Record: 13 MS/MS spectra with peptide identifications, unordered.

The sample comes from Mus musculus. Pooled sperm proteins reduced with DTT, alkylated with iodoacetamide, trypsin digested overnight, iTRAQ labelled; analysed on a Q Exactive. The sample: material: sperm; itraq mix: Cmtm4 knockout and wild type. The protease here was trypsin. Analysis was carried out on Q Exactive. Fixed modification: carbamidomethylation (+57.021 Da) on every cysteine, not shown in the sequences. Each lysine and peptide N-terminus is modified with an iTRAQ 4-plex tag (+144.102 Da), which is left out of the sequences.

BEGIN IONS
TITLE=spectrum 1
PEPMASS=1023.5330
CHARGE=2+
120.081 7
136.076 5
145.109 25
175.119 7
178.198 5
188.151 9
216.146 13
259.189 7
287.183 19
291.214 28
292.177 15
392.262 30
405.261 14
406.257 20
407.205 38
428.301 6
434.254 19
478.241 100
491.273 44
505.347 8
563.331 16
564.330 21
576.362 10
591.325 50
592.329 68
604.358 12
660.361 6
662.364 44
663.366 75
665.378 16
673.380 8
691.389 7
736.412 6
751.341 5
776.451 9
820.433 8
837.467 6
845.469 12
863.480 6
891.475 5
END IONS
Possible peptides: {"AAFGLSEAGFNTACLTK": "firm"}
Assigned peaks:
imm F: 120.08
whole tag: 145.11
a1: 188.15
b1: 216.15
a2: 259.19
b2: 287.18
y1: 291.21
y2: 392.26
a3: 406.26
b3: 434.25
b4: 491.27
y3: 505.35
a5: 576.36
b5: 604.36
y4: 665.38
b6-18: 673.38
b6: 691.39
y5: 736.41
b7: 820.43
y6: 837.47
a8: 863.48
b8: 891.48

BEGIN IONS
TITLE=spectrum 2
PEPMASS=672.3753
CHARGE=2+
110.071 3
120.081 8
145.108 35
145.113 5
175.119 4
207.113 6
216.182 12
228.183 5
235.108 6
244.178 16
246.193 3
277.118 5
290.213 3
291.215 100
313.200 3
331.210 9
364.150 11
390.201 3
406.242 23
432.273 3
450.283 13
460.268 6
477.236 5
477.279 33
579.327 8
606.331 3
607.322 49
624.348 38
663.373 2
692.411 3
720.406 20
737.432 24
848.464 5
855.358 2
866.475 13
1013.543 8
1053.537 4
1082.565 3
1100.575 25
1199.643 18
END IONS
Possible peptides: {"VSFELFADK": "firm"}
Assigned peaks:
imm F: 120.08
whole tag: 145.11
internal SF-28: 207.11
a1: 216.18
internal SF: 235.11
b1: 244.18
internal FE: 277.12
y1: 291.22
b2-18: 313.20
b2: 331.21
internal SFE: 364.15
internal FEL: 390.20
y2: 406.24
a3: 450.28
b3-18: 460.27
internal SFEL: 477.24
y3: 477.28
a4: 579.33
y4-18: 606.33
b4: 607.32
y4: 624.35
precursor-18^2+: 663.37
a5: 692.41
b5: 720.41
y5: 737.43
y6-18: 848.46
y6: 866.48
y7: 1013.54
b8: 1053.54
y8-18: 1082.57
y8: 1100.58

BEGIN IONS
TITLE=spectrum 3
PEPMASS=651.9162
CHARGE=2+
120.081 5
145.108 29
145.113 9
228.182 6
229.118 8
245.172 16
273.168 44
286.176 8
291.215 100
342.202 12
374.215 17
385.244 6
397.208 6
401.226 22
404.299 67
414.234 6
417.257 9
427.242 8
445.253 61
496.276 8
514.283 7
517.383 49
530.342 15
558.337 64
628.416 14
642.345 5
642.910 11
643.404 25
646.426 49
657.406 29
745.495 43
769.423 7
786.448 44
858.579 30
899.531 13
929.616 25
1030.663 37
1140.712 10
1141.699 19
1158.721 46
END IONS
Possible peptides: {"QTALVELLK": "firm"}
Assigned peaks:
whole tag: 145.11
internal VE: 229.12
a1: 245.17
b1: 273.17
internal TAL: 286.18
y1: 291.22
internal LVE: 342.20
b2: 374.22
internal TALV: 385.24
y2: 404.30
a3: 417.26
b3-18: 427.24
b3: 445.25
y3: 517.38
a4: 530.34
b4: 558.34
y4-18: 628.42
precursor-18^2+: 642.91
precursor-17^2+: 643.40
y4: 646.43
b5: 657.41
y5: 745.50
b6-17: 769.42
b6: 786.45
y6: 858.58
b7: 899.53
y7: 929.62
y8: 1030.66

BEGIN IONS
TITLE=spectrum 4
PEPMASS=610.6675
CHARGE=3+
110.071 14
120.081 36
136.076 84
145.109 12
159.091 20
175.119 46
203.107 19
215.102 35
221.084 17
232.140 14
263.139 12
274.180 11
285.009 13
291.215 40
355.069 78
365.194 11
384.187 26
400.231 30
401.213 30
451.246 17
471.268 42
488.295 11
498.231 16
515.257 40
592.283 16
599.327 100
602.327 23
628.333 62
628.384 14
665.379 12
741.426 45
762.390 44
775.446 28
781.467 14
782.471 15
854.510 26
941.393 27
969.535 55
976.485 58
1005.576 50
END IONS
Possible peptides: {"SPAAQYVDLLLNPER": "firm"}
Assigned peaks:
imm Y: 136.08
whole tag: 145.11
y1: 175.12
internal VD: 215.10
b1: 232.14
internal YV: 263.14
y3-17: 384.19
b3: 400.23
y3: 401.21
b4: 471.27
y4-17: 498.23
y4: 515.26
b5: 599.33
y6: 741.43
b6: 762.39
y7: 854.51
y8: 969.54
b8: 976.49

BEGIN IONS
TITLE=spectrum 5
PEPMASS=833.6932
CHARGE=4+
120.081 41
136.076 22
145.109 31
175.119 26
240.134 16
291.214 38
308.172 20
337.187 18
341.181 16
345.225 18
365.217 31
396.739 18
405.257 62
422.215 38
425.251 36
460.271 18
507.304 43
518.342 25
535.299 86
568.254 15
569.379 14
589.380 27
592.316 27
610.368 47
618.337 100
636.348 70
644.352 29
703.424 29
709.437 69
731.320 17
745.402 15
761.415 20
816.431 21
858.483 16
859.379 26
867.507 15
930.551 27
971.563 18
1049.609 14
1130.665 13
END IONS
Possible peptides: {"TVPPAVTGVTFLSGGQSEEEASINLNAINK": "good"}
Assigned peaks:
imm F: 120.08
whole tag: 145.11
y1: 291.21
b2: 345.23
internal VPPA: 365.22
y2: 405.26
y3: 518.34
y4: 589.38
b5: 610.37
y5: 703.42
b6: 709.44
b8: 867.51
y7: 930.55
b10-18: 1049.61
y9: 1130.67

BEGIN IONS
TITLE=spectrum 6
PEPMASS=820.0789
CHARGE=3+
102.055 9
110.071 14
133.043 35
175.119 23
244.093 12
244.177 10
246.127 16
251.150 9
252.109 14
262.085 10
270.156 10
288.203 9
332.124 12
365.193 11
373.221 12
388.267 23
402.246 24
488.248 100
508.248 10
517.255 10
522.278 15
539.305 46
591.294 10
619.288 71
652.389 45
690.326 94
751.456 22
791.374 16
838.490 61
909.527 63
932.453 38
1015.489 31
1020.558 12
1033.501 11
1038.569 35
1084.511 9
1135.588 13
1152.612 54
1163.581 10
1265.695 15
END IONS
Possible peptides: {"VEDMAELTCLNEASVLHNLR": "firm"}
Assigned peaks:
imm E: 102.06
imm H: 110.07
imm C(cam): 133.04
y1: 175.12
internal NE: 244.09
b1: 244.18
internal LH: 251.15
internal HN: 252.11
internal TC: 262.09
y4^2+: 270.16
y2: 288.20
internal LHN: 365.19
b2: 373.22
y3: 402.25
b3: 488.25
y4-17: 522.28
y4: 539.31
a4: 591.29
b4: 619.29
y5: 652.39
b5: 690.33
y6: 751.46
y7: 838.49
y8: 909.53
b7: 932.45
b8-18: 1015.49
y9-18: 1020.56
b8: 1033.50
y9: 1038.57
y10-17: 1135.59
y10: 1152.61
y11: 1265.70

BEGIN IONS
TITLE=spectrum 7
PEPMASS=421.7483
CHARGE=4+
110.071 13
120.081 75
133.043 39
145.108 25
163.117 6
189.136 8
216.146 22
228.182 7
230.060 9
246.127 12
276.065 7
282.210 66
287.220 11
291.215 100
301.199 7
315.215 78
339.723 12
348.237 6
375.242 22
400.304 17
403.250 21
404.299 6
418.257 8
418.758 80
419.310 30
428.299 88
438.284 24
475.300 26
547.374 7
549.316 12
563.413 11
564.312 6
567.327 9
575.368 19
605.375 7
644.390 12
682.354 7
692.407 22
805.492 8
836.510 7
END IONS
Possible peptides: {"AVIFCLSADKK": "good"}
Assigned peaks:
imm F: 120.08
imm C(cam): 133.04
whole tag: 145.11
b1: 216.15
y2^2+: 282.21
a2: 287.22
y1: 291.22
b2: 315.22
y3^2+: 339.72
y4^2+: 375.24
a3: 400.30
y5^2+: 418.76
b3: 428.30
y6^2+: 475.30
a4: 547.37
y2: 563.41
b4: 575.37
y5: 836.51

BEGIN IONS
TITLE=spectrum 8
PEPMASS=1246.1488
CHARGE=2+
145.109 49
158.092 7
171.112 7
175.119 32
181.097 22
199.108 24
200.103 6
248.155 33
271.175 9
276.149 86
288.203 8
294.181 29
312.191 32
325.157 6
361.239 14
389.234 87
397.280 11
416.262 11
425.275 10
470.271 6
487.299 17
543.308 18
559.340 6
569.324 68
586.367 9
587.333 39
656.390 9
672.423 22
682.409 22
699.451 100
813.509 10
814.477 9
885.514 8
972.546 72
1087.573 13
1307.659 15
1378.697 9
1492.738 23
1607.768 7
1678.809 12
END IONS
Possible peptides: {"MLPTIIADNAGYDSADLVAQLR": "firm"}
Assigned peaks:
whole tag: 145.11
y1-17: 158.09
internal VA: 171.11
y1: 175.12
internal PT-18: 181.10
internal PT: 199.11
internal AQ: 200.10
a1: 248.16
y2-17: 271.18
b1: 276.15
y2: 288.20
internal LPT-18: 294.18
internal LPT: 312.19
a2: 361.24
b2: 389.23
y3: 416.26
internal LPTI: 425.28
y4-17: 470.27
y4: 487.30
a4: 559.34
b4-18: 569.32
y5: 586.37
b4: 587.33
b5-18: 682.41
y6: 699.45
b6: 813.51
y7: 814.48
y8: 885.51
y9: 972.55
y10: 1087.57
y12: 1307.66
y13: 1378.70
y14: 1492.74
y15: 1607.77
y16: 1678.81

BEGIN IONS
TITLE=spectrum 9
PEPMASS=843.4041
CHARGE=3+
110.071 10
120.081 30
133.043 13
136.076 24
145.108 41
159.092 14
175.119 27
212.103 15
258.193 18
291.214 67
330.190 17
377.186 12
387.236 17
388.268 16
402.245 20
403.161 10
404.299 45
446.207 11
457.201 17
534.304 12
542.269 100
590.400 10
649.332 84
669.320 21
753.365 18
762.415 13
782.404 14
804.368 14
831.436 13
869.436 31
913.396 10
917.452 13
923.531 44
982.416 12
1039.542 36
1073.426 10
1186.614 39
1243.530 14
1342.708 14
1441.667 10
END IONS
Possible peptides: {"ANPDPNCCLGVFGLSLYTTER": "firm"}
Assigned peaks:
imm F: 120.08
imm C(cam): 133.04
imm Y: 136.08
whole tag: 145.11
y1: 175.12
internal NP: 212.10
b2: 330.19
b4: 542.27
y5: 669.32
b6: 753.37
y6: 782.40
y7: 869.44
b7: 913.40
y9: 1039.54
b8: 1073.43
y10: 1186.61
b10: 1243.53
y12: 1342.71

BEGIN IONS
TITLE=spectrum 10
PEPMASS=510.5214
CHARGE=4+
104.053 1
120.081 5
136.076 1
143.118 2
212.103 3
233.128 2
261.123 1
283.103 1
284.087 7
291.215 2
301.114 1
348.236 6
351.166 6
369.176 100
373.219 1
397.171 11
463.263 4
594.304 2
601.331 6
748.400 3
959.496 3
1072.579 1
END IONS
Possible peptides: {"LDLDFPNLPYLMDGK": "firm"}
Assigned peaks:
imm M: 104.05
imm F: 120.08
imm Y: 136.08
y1: 291.22
y2: 348.24
b2: 373.22
y3: 463.26
y4: 594.30
b4: 601.33
b5: 748.40
b7: 959.50
b8: 1072.58

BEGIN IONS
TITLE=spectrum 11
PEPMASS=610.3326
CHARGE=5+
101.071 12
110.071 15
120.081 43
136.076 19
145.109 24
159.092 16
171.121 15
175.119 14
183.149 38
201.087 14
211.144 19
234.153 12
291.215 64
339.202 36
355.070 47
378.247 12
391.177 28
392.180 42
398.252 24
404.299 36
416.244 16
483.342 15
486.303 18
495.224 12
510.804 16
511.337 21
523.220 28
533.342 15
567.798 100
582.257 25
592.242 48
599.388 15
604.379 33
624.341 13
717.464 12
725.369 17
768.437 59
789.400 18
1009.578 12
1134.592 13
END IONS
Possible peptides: {"KLEGDSTDLSDQIAELQAQIAELK": "good"}
Assigned peaks:
imm Q: 101.07
whole tag: 145.11
y1: 291.22
y2: 404.30
b5^2+: 416.24
y3: 533.34
b8^2+: 567.80
y4: 604.38
b9^2+: 624.34
y5: 717.46
b11^2+: 725.37
b12^2+: 789.40
b8: 1134.59

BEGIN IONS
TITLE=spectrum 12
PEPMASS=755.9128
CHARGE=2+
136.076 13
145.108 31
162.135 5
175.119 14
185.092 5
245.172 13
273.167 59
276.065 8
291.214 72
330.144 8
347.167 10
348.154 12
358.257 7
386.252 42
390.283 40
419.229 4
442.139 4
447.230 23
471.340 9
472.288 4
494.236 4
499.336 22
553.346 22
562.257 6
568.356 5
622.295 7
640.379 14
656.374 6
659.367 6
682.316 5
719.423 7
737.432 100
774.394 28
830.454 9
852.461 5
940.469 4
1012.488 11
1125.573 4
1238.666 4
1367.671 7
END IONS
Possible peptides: {"QLICDPSYVK": "firm"}
Assigned peaks:
imm Y: 136.08
whole tag: 145.11
internal PS: 185.09
a1: 245.17
b1: 273.17
internal CD: 276.07
y1: 291.21
internal PSY-18: 330.14
internal PSY: 348.15
a2: 358.26
b2: 386.25
y2: 390.28
a3: 471.34
b3: 499.34
y3: 553.35
y4: 640.38
b4: 659.37
y5-18: 719.42
y5: 737.43
b5: 774.39
y6: 852.46
b7-18: 940.47
y7: 1012.49
y8: 1125.57
y9: 1238.67

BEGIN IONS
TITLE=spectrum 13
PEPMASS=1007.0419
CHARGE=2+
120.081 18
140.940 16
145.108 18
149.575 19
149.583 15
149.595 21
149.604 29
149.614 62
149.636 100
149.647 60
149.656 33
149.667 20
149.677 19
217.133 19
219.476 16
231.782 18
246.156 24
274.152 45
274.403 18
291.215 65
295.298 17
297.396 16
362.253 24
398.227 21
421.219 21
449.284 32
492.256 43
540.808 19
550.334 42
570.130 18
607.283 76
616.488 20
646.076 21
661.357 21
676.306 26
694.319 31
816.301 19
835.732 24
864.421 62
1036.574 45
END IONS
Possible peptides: {"EFADSLGIPFLETSAK": "firm"}
Assigned peaks:
imm F: 120.08
whole tag: 145.11
a1: 246.16
b1: 274.15
y1: 291.22
y2: 362.25
b2: 421.22
y3: 449.28
b3: 492.26
y4: 550.33
b4: 607.28
y5-18: 661.36
b5-18: 676.31
b5: 694.32
b7: 864.42
y8: 1036.57